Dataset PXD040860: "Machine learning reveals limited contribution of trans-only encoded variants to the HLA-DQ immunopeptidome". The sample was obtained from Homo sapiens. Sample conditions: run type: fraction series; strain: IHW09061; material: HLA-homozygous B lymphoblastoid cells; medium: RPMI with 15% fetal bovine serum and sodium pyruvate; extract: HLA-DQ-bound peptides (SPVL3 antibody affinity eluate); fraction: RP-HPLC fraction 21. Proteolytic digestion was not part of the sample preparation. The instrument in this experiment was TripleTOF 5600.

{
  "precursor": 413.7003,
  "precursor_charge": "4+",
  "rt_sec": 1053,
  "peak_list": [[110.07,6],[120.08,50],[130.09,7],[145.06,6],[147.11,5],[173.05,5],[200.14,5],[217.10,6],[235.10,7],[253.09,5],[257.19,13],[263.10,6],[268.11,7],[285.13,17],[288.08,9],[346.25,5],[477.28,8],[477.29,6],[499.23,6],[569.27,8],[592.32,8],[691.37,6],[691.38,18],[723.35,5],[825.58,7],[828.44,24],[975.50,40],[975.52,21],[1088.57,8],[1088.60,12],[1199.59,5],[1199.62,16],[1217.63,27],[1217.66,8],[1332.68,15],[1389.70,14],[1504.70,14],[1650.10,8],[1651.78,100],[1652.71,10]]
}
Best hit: FDGDEIFHVDMAKK
Chance of being right: 0.99
Modifications: none; Calculated monoisotopic mass: 1650.7712 Da; Mass error: +0.5 ppm; From protein: HLA class II histocompatibility antigen, DR alpha chain (HLA-DRA, P01903); Protein positions: 51-64; Protein's organism: Homo sapiens
Peak identities: 1651.78 (precursor); 120.08 (a_1); 1217.63 (y_10); 828.44 (y_7); 975.52 (y_8); 691.38 (y_6); 285.13 (FH internal); 1199.62 (y_10-H2O); 1332.68 (y_11); 1504.70 (y_13); 1389.70 (y_12); 257.19 (y_2-H2O); 1088.60 (y_9); 288.08 (DGD internal); 592.32 (y_5); 477.28 (y_4); 235.10 (a_2); 130.09 (y_1-NH3); 499.23 (FHVD internal); 263.10 (b_2); 110.07 (Imm-H); 200.14 (AK internal); 147.11 (y_1); 346.25 (y_3)